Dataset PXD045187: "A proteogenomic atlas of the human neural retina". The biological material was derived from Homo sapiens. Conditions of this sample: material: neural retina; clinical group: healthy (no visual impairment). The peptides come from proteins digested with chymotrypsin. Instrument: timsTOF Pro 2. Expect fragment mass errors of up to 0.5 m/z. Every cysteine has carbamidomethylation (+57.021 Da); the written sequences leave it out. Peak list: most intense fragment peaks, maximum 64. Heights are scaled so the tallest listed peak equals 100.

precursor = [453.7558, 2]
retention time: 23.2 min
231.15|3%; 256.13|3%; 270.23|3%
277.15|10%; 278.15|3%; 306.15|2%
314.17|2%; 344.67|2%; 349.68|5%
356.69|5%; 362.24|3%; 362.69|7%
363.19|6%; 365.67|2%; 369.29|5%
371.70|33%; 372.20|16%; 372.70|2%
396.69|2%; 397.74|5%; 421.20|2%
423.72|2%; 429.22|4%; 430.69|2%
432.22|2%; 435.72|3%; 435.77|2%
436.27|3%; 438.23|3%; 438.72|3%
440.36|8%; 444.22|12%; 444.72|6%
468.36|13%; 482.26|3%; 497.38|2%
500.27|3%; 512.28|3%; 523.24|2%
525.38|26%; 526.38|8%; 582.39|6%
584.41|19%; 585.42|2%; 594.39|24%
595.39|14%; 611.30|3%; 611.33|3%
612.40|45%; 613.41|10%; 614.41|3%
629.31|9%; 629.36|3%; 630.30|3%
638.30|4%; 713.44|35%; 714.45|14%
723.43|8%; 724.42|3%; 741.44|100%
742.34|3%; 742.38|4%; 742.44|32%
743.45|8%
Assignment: IRVVGSEF
Estimated confidence: confident
Other candidates: nothing close
PTMs: none
Molecular formula: C41H67N11O12
Monoisotopic mass: 905.4971 Da
Intensity explained: 54%
Bonds covered: 6 of 7
From protein: 26S proteasome regulatory subunit 6B (PSMC4, P43686)
Organism: Homo sapiens
Order taken from the database: I1-R2
Interpreted peaks:
m/z 270.23: b2 +IR
m/z 369.29: b3 +V
m/z 468.36: b4 +V
m/z 525.38: b5 +G
m/z 612.40: b6 +S
m/z 741.44: b7 +E
m/z 371.70: b7++
m/z 277.15: y2-H2O
m/z 421.20: y4-H2O
m/z 594.39: b6-H2O
m/z 723.43: b7-H2O
m/z 440.36: a4
m/z 584.41: a6
m/z 526.38: b5 M+1
m/z 613.41: b6 M+1
m/z 742.34: b7 M+1